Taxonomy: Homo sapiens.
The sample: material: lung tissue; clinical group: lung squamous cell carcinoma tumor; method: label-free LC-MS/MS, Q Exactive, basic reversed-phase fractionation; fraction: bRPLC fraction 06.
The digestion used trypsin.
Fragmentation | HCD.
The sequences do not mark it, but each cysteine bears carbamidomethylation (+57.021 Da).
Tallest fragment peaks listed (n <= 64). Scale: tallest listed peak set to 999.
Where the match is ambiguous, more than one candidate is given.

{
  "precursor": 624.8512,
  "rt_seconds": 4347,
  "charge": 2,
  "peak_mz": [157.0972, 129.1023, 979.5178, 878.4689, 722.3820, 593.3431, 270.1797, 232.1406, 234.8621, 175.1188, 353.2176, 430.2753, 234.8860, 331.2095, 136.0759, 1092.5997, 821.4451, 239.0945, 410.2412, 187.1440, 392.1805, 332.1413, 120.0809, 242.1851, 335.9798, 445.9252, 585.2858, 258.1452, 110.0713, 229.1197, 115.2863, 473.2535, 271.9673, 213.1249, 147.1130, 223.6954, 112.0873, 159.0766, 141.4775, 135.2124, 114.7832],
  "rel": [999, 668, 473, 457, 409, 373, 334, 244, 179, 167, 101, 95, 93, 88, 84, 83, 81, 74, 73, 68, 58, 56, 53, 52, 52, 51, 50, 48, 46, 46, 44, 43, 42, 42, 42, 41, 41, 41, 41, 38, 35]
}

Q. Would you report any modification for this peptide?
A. Yes. On the peptide: carbamylation on the N-terminus.

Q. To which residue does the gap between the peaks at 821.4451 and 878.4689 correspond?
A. Here the gap is 57.0238, a match for glycine (G) with its residue mass of 57.0215.

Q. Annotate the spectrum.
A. y1 175.1188 | y2 232.1406 | y3 331.2095 | y4 430.2753 | y5 593.3431 | y6 722.3820 | y7 821.4451 | y8 878.4689 | y9 979.5178 | y10 1092.5997 | b1 157.0972 | b2 270.1797 | b3-H2O 353.2176 | b4-H2O 410.2412 | a1 129.1023 | a2 242.1851 | int TG 159.0766 | int VE 229.1197 | int TGV 258.1452 | int VEY 392.1805 | imm. R-NH3 112.0873 | imm. Y 136.0759

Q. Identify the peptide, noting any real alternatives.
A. (carb)-LLTGVEYVVGR (0.99)

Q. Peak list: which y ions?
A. y1, y2, y3, y4, y5, y6, y7, y8, y9 and y10.

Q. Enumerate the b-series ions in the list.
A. b1 and b2.

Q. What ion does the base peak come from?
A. m/z 157.0972 is labelled b1, which refers to the first residue (L), charge 1+.

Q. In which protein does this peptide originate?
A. Nibrin (NBN, O60934), residues 18 to 28.